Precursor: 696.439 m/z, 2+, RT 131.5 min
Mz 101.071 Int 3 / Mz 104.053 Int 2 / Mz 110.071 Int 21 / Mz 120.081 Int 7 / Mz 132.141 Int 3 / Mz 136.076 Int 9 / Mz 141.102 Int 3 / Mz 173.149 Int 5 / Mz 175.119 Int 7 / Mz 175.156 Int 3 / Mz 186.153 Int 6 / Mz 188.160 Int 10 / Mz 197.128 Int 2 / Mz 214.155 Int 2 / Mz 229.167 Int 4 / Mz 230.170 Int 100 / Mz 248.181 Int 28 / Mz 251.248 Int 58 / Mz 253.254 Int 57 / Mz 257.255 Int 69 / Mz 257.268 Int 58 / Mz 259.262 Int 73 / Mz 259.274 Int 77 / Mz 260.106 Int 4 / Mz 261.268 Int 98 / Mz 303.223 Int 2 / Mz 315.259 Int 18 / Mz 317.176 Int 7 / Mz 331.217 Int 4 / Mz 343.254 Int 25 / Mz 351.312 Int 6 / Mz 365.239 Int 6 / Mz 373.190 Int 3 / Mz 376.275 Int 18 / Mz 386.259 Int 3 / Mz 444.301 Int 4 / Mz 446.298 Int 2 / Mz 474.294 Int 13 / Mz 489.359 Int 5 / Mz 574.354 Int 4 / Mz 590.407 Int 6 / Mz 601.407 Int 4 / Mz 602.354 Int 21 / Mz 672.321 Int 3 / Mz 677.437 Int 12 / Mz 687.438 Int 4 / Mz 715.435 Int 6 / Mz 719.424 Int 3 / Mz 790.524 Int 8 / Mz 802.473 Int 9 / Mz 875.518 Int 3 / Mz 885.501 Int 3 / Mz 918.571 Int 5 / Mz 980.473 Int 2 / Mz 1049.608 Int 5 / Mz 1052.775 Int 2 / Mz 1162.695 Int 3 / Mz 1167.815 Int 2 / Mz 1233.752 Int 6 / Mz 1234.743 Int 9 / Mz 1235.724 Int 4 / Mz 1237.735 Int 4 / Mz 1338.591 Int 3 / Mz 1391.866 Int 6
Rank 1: [TMT6plex]-LMQLSTLK[TMT6plex]
Conf.: high
Competing matches: -
Modified residues: a TMT 6/10/11-plex tag on the N-terminus and a TMT 6/10/11-plex tag on K8; Molecular formula: C57[13C]8H116N12[15N]2O16S; Calculated monoisotopic mass: 1390.8624 Da; Backbone bonds with an ion: 7 of 7; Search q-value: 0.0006; Residues whose order the peaks leave open: none
Explained peaks: 101.071 is imm Q, 104.053 is imm M, 230.170 is tag ion, 315.259 is a1, 343.254 is b1, 376.275 is y1, 446.298 is a2, 474.294 is b2, 489.359 is y2, 574.354 is a3, 590.407 is y3, 602.354 is b3, 677.437 is y4, 687.438 is precursor-H2O++, 715.435 is b4, 790.524 is y5, 802.473 is b5, 885.501 is b6-H2O, 1391.866 is precursor

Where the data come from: Organism(s): Mytilus galloprovincialis. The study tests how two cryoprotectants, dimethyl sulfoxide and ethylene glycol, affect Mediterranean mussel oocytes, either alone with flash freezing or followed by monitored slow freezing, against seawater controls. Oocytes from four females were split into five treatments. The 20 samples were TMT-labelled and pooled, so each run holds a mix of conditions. Peptides were generated by digestion with trypsin. For these measurements the instrument was LTQ Orbitrap Elite.